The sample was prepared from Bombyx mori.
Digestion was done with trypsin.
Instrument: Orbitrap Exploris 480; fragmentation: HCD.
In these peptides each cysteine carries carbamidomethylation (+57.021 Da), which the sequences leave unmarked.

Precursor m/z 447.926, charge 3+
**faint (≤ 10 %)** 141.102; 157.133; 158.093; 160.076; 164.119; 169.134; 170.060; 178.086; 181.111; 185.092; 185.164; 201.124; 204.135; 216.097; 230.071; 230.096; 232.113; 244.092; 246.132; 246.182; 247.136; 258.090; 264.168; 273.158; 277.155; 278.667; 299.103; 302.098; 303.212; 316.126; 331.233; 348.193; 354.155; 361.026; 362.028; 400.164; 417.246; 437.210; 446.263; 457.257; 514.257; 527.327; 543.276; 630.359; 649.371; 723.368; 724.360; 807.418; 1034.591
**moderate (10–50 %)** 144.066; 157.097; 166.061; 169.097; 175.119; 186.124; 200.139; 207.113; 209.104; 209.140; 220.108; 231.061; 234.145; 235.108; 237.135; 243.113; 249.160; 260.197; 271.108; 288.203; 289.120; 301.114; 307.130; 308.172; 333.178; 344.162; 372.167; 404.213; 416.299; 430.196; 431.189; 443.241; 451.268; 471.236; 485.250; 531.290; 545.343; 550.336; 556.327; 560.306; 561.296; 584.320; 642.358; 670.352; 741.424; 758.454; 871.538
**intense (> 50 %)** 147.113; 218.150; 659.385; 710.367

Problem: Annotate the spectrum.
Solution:
- 147.113: y1
- 200.139: y3-NH3^2
- 209.140: a2
- 237.135: b2
- 264.168: y4-H2O^2
- 303.212: y2
- 308.172: b3
- 348.193: internal AYI
- 372.167: internal HAY
- 416.299: y3
- 443.241: a4
- 471.236: b4
- 485.250: internal HAYI
- 527.327: y4-H2O
- 545.343: y4
- 556.327: a5
- 584.320: b5
- 642.358: y5-NH3
- 659.385: y5
- 741.424: y6-NH3
- 758.454: y6
- 871.538: y7

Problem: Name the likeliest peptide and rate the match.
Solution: VHAYIVNELRK
ID confidence: 99%

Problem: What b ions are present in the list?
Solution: b2, b3, b4 and b5.

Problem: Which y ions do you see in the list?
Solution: y1, y2, y3, y4, y5, y6 and y7.

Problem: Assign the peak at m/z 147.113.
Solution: m/z 147.113 represents y1, namely the last residue (K), charge 1+.

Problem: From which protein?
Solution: Achaete scute target 1 (A0A8R2G8Y0), residues 303 to 313 (other genes whose proteins hold it: 1).